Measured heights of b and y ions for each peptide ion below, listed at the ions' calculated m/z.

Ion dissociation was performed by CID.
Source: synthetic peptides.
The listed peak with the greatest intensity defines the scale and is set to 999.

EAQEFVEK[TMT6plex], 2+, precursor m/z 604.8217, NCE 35
peak 505.318 / 999 "y2"
peak 376.276 / 655 "y1"
peak 704.325 / 482 "b6"
peak 504.782 / 344 "y6^2"
peak 540.300 / 310 "y7^2"
peak 751.455 / 310 "y4"
peak 833.368 / 207 "b7"
peak 458.188 / 172 "b4"
peak 880.498 / 103 "y5"
peak 329.146 / 34 "b3"
peak 440.753 / 34 "y5^2"

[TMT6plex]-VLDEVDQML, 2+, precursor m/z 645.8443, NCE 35
peak 1028.546 / 999 "b7"
peak 785.461 / 500 "b5"
peak 506.228 / 184 "y4"
peak 263.142 / 158 "y2"
peak 686.392 / 131 "b4"
peak 900.488 / 131 "b6"
peak 442.323 / 79 "b2"
peak 557.350 / 79 "b3"
peak 329.239 / 53 "b1"
peak 391.201 / 53 "y3"
peak 605.296 / 53 "y5"
peak 849.366 / 53 "y7"
peak 962.450 / 53 "y8"
peak 1159.587 / 53 "b8"
peak 734.339 / 26 "y6"

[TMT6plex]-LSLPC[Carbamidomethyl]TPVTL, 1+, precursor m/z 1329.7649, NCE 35
peak 901.501 / 999 "b6"
peak 543.370 / 699 "b3"
peak 1198.670 / 619 "b9"
peak 787.402 / 549 "y7"
peak 1097.623 / 539 "b8"
peak 800.454 / 280 "b5"
peak 430.286 / 230 "b2"
peak 900.486 / 100 "y8"
peak 429.271 / 60 "y4"
peak 530.318 / 40 "y5"
peak 640.423 / 40 "b4"
peak 987.518 / 40 "y9"
peak 998.554 / 20 "b7"

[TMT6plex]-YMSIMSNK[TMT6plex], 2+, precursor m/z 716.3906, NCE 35
peak 1039.548 / 999 "y7"
peak 908.507 / 939 "y6"
peak 708.391 / 869 "y4"
peak 611.306 / 849 "b3"
peak 577.351 / 729 "y3"
peak 393.234 / 659 "b1"
peak 855.431 / 529 "b5"
peak 524.274 / 519 "b2"
peak 821.475 / 430 "y5"
peak 724.390 / 370 "b4"
peak 376.276 / 340 "y1"
peak 490.319 / 280 "y2"
peak 942.463 / 260 "b6"
peak 1056.506 / 180 "b7"

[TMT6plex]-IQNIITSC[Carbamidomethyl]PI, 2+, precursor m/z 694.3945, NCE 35
peak 1159.634 / 999 "b8"
peak 229.155 / 410 "y2"
peak 811.524 / 290 "b5"
peak 999.604 / 190 "b7"
peak 577.265 / 170 "y5"
peak 912.572 / 160 "b6"
peak 389.185 / 150 "y3"
peak 476.217 / 100 "y4"
peak 585.356 / 60 "b3"
peak 343.254 / 20 "b1"
peak 698.440 / 20 "b4"
peak 1045.535 / 20 "y9"
peak 471.313 / 10 "b2"
peak 803.433 / 10 "y7"
peak 917.476 / 10 "y8"

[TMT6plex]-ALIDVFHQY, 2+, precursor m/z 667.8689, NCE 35
peak 577.332 / 999 "b8^2"
peak 888.539 / 230 "b6"
peak 513.303 / 220 "b7^2"
peak 642.402 / 170 "b4"
peak 1025.598 / 140 "b7"
peak 693.336 / 80 "y5"
peak 741.471 / 80 "b5"
peak 447.199 / 60 "y3"
peak 310.140 / 20 "y2"
peak 527.375 / 20 "b3"
peak 594.267 / 20 "y4"
peak 301.207 / 10 "b1"
peak 414.291 / 10 "b2"

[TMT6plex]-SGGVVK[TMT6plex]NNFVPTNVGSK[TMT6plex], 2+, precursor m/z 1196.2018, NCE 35
peak 931.541 / 999 "y7"
peak 1460.863 / 829 "b10"
peak 1177.678 / 430 "y9"
peak 1291.721 / 290 "y10"
peak 1361.794 / 200 "b9"
peak 1030.609 / 190 "y8"
peak 1100.683 / 130 "b7"
peak 986.640 / 110 "b6"
peak 1008.568 / 110 "b16^2"
peak 1038.104 / 100 "y16^2"
peak 1405.764 / 100 "y11"
peak 520.329 / 90 "y3"
peak 733.441 / 90 "y5"
peak 1872.074 / 90 "b14"
peak 882.014 / 70 "y12^2"
peak 1214.726 / 70 "b8"
peak 1763.022 / 70 "y12"
peak 376.276 / 60 "y1"
peak 619.398 / 60 "y4"
peak 834.488 / 60 "y6"
peak 1658.963 / 60 "b12"
peak 463.308 / 50 "y2"
peak 730.935 / 50 "b10^2"
peak 887.007 / 40 "b13^2"
peak 981.083 / 40 "y14^2"
peak 1557.915 / 40 "b11"
peak 1773.006 / 40 "b13"
peak 1929.096 / 40 "b15"
peak 629.382 / 30 "b5"
peak 646.364 / 30 "y10^2"
peak 1009.594 / 30 "y15^2"
peak 431.245 / 20 "b3"
peak 530.314 / 20 "b4"
peak 965.052 / 20 "b15^2"
peak 1862.090 / 20 "y13"
peak 829.985 / 10 "b12^2"
peak 936.541 / 10 "b14^2"

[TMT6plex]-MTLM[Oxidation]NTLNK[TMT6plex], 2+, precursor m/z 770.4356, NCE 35
peak 490.319 / 999 "y2"
peak 575.342 / 958 "b3"
peak 704.450 / 958 "y4"
peak 376.276 / 833 "y1"
peak 361.211 / 791 "b1"
peak 818.493 / 749 "y5"
peak 462.258 / 624 "b2"
peak 603.403 / 624 "y3"
peak 1179.661 / 624 "y8"
peak 965.529 / 458 "y6"
peak 722.378 / 416 "b4"
peak 937.468 / 333 "b6"
peak 1050.552 / 333 "b7"
peak 1164.595 / 333 "b8"
peak 1078.613 / 250 "y7"
peak 836.421 / 166 "b5"

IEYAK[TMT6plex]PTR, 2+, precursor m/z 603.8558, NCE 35
peak 482.793 / 999 "y6^2"
peak 834.492 / 230 "b5"
peak 547.314 / 200 "y7^2"
peak 373.219 / 100 "y3"
peak 964.578 / 80 "y6"
peak 730.477 / 60 "y4"
peak 801.514 / 60 "y5"
peak 1032.593 / 60 "b7"
peak 516.800 / 50 "b7^2"
peak 1093.620 / 50 "y7"
peak 243.134 / 40 "b2"
peak 365.742 / 40 "y4^2"
peak 417.750 / 30 "b5^2"
peak 175.119 / 20 "y1"
peak 401.261 / 20 "y5^2"
peak 406.197 / 20 "b3"
peak 466.276 / 20 "b6^2"
peak 477.234 / 20 "b4"

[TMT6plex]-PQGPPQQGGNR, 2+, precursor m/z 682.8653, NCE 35
peak 853.427 / 999 "y8"
peak 455.282 / 916 "b2"
peak 512.303 / 874 "b3"
peak 910.449 / 791 "y9"
peak 834.467 / 458 "b6"
peak 962.526 / 375 "b7"
peak 609.356 / 333 "b4"
peak 427.217 / 291 "y8^2"
peak 1190.612 / 291 "b10"
peak 403.205 / 166 "y4"
peak 659.322 / 166 "y6"
peak 1019.547 / 166 "b8"
peak 756.375 / 125 "y7"
peak 1038.508 / 125 "y10"
peak 531.263 / 83 "y5"
peak 706.409 / 83 "b5"
peak 1076.569 / 83 "b9"

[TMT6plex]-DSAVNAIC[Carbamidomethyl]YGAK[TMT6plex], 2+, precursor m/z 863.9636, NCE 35
peak 827.428 / 999 "y5"
peak 787.415 / 759 "b6"
peak 1125.592 / 759 "y8"
peak 900.499 / 559 "b7"
peak 716.378 / 549 "b5"
peak 940.512 / 480 "y6"
peak 503.266 / 470 "b3"
peak 602.335 / 440 "b4"
peak 504.334 / 410 "y3"
peak 1011.549 / 390 "y7"
peak 667.398 / 370 "y4"
peak 1382.730 / 370 "y11"
peak 1224.661 / 310 "y9"
peak 376.276 / 270 "y1"
peak 345.197 / 260 "b1"
peak 1060.529 / 250 "b8"
peak 1351.651 / 210 "b11"
peak 432.229 / 190 "b2"
peak 1223.593 / 180 "b9"
peak 1295.698 / 140 "y10"
peak 1280.614 / 120 "b10"
peak 447.313 / 100 "y2"

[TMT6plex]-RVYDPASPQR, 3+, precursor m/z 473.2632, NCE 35
peak 382.219 / 999 "b4^2"
peak 655.352 / 380 "y6"
peak 622.335 / 30 "b9^2"
peak 430.745 / 20 "b5^2"
peak 509.780 / 10 "b7^2"

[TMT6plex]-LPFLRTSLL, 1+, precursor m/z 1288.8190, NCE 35
peak 1157.724 / 999 "b8"
peak 946.572 / 689 "y8"
peak 856.561 / 539 "b5"
peak 700.460 / 410 "b4"
peak 1044.640 / 320 "b7"
peak 587.375 / 300 "b3"
peak 957.608 / 110 "b6"
peak 589.367 / 100 "y5"
peak 702.451 / 100 "y6"
peak 849.519 / 40 "y7"
peak 440.307 / 30 "b2"

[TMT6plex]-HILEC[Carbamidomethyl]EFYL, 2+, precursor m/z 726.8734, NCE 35
peak 579.794 / 999 "b7^2"
peak 661.326 / 490 "b8^2"
peak 506.260 / 260 "b6^2"
peak 1158.582 / 170 "b7"
peak 1011.513 / 90 "b6"
peak 593.397 / 70 "b3"
peak 295.165 / 50 "y2"
peak 480.313 / 40 "b2"
peak 367.229 / 20 "b1"
peak 441.739 / 20 "b5^2"
peak 442.234 / 20 "y3"
peak 882.471 / 20 "b5"
peak 571.276 / 10 "y4"
peak 860.349 / 10 "y6"